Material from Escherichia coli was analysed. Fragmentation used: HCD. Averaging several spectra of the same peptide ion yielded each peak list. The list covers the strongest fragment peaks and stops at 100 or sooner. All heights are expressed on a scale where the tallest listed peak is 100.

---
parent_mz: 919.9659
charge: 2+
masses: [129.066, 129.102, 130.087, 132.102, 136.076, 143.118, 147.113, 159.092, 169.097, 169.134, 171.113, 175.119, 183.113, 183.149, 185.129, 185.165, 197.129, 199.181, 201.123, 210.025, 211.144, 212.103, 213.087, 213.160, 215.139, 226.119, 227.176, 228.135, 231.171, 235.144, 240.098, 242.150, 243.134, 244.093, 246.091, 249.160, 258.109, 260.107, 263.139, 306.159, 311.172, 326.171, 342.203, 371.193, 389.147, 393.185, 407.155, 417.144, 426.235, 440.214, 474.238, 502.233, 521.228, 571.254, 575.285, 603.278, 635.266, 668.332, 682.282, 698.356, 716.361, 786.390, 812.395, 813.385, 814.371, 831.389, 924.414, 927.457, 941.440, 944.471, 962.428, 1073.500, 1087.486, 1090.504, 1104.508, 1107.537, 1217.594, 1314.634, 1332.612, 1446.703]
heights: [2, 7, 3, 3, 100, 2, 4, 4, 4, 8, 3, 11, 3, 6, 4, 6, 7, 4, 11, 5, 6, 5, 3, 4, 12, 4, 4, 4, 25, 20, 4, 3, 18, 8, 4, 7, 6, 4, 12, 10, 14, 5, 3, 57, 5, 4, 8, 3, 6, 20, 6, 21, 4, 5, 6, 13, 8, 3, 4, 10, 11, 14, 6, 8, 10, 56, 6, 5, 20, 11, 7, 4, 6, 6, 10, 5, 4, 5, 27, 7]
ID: LEQMPVNEYLDLYVI, almost certain
Monoisotopic mass: 1837.9172 Da
Cleavages seen: 11 of 14
Protein's organism: Escherichia coli
Annotation:
| m/z | ion |
|---|---|
| 132.102 | y1 |
| 136.076 | imm. Y |
| 169.134 | internal PV-CO |
| 197.129 | internal PV |
| 213.160 | y2-H2O |
| 215.139 | a2 |
| 231.171 | y2 |
| 235.144 | internal YV-CO |
| 240.098 | internal EQ-H2O |
| 243.134 | b2 |
| 244.093 | internal NE |
| 258.109 | internal EQ |
| 260.107 | internal QM |
| 263.139 | internal YV |
| 311.172 | internal PVN |
| 342.203 | internal LDL |
| 371.193 | b3 |
| 389.147 | internal EQM |
| 407.155 | internal NEY |
| 440.214 | internal PVNE |
| 474.238 | a4 |
| 502.233 | b4 |
| 521.228 | internal EYLD |
| 603.278 | internal PVNEY |
| 698.356 | b6 |
| 716.361 | internal PVNEYL |
| 812.395 | b7 |
| 924.414 | b8-NH3 |
| 941.440 | b8 |
| 1087.486 | b9-NH3 |
| 1104.508 | b9 |
| 1217.594 | b10 |
| 1332.612 | b11 |